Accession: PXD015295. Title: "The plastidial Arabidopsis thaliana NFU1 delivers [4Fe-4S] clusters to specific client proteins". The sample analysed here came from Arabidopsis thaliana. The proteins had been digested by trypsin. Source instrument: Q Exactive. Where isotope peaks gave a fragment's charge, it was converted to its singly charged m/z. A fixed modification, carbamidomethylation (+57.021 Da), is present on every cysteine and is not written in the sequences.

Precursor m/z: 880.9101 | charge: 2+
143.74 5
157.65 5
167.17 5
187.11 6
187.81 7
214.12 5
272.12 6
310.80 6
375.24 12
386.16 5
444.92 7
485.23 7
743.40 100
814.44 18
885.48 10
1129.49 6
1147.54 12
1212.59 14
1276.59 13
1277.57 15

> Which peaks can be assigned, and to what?
214.12,internal VN
272.12,b3
375.24,y3
386.16,b4
485.23,b5
743.40,y7
814.44,y8
885.48,y9
1147.54,y11
1212.59,y12-CH4SO
1276.59,y12

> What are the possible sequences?
GDVNVEM[Oxidation]DAAPGVDLSR (very high)

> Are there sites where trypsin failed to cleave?
Zero missed sites.

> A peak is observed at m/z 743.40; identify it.
The peak at m/z 743.40 belongs to y7, i.e. the last 7 residues (PGVDLSR), charge 1+.

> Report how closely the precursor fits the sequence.
The error is +0.5 ppm, given a calculated m/z of 880.9096.